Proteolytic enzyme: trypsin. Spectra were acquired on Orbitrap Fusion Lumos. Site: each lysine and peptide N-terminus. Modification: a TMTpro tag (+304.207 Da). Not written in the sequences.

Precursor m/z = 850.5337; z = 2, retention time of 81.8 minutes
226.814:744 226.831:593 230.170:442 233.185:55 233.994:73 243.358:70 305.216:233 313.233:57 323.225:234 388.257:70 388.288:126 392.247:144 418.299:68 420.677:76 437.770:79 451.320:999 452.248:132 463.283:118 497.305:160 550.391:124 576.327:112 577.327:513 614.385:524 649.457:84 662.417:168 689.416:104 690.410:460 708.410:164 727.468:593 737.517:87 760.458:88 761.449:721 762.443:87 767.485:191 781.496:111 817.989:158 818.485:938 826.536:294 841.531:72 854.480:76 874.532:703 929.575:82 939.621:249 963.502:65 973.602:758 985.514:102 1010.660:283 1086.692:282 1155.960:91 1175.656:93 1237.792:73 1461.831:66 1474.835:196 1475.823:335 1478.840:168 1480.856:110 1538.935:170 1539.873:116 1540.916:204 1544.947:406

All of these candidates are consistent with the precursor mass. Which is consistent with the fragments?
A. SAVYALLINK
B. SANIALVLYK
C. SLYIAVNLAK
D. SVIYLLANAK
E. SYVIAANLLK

B fits best. Match counts for b and y ions: 4 for A, 15 for B, 2 for C, 2 for D and 2 for E.

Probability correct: 99%
Fragment assignments:
ion	m/z
cleaved tag	305.216
b1	392.247
y1	451.320
b2	463.283
b3	577.327
y2	614.385
a4	662.417
b4	690.410
y3	727.468
b5	761.449
y4	826.536
precursor-H2O²⁺	841.531
b6	874.532
y5	939.621
b7	973.602
y6	1010.660
b8	1086.692
y8	1237.792